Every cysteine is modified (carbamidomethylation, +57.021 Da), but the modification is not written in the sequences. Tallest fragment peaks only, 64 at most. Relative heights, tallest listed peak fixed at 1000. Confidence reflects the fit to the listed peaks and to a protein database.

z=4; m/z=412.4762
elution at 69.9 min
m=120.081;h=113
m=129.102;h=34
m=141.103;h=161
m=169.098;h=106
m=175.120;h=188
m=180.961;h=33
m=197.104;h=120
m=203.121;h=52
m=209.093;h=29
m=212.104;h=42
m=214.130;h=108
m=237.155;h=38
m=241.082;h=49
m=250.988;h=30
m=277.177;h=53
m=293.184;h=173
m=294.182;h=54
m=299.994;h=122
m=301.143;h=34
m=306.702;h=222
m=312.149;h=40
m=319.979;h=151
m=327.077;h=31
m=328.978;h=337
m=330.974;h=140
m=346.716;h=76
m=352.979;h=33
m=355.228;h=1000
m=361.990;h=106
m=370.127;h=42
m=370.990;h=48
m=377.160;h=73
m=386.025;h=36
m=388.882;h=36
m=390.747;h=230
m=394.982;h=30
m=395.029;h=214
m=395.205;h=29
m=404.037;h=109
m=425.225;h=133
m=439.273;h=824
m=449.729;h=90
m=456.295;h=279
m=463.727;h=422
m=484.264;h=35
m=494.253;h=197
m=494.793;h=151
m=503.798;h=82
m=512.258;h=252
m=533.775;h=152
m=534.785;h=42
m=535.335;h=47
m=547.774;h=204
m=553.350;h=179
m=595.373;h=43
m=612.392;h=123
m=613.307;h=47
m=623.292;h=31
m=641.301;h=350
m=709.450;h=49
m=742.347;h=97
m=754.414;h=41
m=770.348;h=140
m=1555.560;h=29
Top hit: GRPNSEEPAPPALRR (secure, 99%)
Modifications: none | Formula: C69H115N25O22 | Calculated monoisotopic mass: 1645.8649 Da | Matched intensity: 60% | Cleavages seen: 9 of 14 | Observed mass: 1645.876 Da | Residues whose order the peaks leave open: G1-R2, P3-N4, P11-R14
Annotation: 175.120 (y1), 612.392 (y5), 306.702 (y5^2+), 709.450 (y6), 355.228 (y6^2+), 237.155 (y6^3+), 390.747 (y7^2+), 439.273 (y8^2+), 293.184 (y8^3+), 503.798 (y9^2+), 214.130 (b2), 425.225 (b4), 512.258 (b5), 641.301 (b6), 770.348 (b7), 595.373 (y5-NH3), 346.716 (y6-NH3^2+), 494.793 (y9-H2O^2+), 197.104 (b2-NH3), 494.253 (b5-H2O), 623.292 (b6-H2O), 312.149 (b6-H2O^2+), 377.160 (b7-NH3^2+), 484.264 (a5), 613.307 (a6), 742.347 (a7), 141.103 (PA-CO internal), 169.098 (PA internal), 212.104 (PN internal), 535.335 (PPALR internal)

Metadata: Organism(s): Homo sapiens. Digested with trypsin. Dissociation method: HCD.